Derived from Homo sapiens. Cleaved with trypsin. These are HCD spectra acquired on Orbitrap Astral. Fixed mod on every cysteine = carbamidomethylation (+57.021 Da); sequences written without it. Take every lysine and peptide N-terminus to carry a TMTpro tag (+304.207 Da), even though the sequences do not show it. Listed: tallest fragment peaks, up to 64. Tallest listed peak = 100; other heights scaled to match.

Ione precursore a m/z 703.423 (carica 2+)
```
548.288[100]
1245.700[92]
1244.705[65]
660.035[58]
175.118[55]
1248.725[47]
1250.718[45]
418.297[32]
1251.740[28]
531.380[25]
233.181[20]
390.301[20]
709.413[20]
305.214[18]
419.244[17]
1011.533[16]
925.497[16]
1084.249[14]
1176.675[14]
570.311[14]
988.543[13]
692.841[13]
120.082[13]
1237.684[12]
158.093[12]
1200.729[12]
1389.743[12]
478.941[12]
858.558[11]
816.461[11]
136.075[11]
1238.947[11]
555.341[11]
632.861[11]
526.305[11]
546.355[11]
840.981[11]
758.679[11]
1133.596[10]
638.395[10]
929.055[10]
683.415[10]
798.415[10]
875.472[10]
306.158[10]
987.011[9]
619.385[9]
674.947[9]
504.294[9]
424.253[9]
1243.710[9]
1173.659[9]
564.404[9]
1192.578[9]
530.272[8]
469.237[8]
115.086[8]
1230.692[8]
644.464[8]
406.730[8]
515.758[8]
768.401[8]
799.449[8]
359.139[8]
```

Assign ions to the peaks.
y4 548.288; y1 175.118; b1 418.297; b2 531.380; a1 390.301; whole tag 305.214; y3 419.244; y8 988.543; y1-NH3 158.093; b5 858.558; y2 306.158; y4-H2O 530.272; b3 644.464

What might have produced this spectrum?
{"ILLVDEIMR": "99%"}